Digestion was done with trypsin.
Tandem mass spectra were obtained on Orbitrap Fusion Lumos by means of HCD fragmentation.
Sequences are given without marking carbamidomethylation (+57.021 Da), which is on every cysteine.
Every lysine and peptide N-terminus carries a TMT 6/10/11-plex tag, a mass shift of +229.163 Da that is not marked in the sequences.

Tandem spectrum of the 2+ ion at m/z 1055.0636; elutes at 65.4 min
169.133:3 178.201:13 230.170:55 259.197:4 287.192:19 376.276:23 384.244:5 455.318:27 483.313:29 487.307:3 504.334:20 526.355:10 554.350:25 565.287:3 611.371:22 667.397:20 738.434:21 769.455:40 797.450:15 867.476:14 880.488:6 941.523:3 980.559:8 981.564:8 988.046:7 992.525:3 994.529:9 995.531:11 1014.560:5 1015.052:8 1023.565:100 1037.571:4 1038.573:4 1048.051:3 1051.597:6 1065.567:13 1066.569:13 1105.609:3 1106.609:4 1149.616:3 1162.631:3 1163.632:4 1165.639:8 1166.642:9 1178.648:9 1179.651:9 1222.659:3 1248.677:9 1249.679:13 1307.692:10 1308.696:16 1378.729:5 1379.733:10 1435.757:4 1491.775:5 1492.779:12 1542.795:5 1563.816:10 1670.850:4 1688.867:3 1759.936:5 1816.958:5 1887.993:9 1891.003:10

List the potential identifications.
GPVAGWM(+15.99)NALEAYQK, 99%

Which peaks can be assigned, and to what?
- 376.28: y(1)+
- 504.33: y(2)+
- 667.40: y(3)+
- 738.43: y(4)+
- 867.48: y(5)+
- 980.56: y(6)+
- 1051.60: y(7)+
- 1165.64: y(8)+
- 287.19: b(1)+
- 384.24: b(2)+
- 483.31: b(3)+
- 554.35: b(4)+
- 611.37: b(5)+
- 797.45: b(6)+
- 487.31: y(2)-NH3+
- 1248.68: y(9)-CH4SO+
- 1491.78: y(11)-CH4SO+
- 880.49: b(7)-CH4SO+
- 994.53: b(8)-CH4SO+
- 1065.57: b(9)-CH4SO+
- 1178.65: b(10)-CH4SO+
- 1307.69: b(11)-CH4SO+
- 1378.73: b(12)-CH4SO+
- 259.20: a(1)+
- 455.32: a(3)+
- 526.36: a(4)+
- 769.46: a(6)+
- 230.17: tag ion
- 981.56: y(6)+ isotope
- 1066.57: b(9)-CH4SO+ isotope
- 1166.64: y(8)+ isotope
- 1179.65: b(10)-CH4SO+ isotope
- 1249.68: y(9)-CH4SO+ isotope

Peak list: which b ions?
b1, b2, b3, b4, b5 and b6.

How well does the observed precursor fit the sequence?
Taking 1055.0638 as the calculated m/z, the error equals -0.2 ppm.

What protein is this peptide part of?
Cytosolic non-specific dipeptidase (Cndp2, Q9D1A2), residues 135 to 149.

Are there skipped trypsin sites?
Missed sites: 0.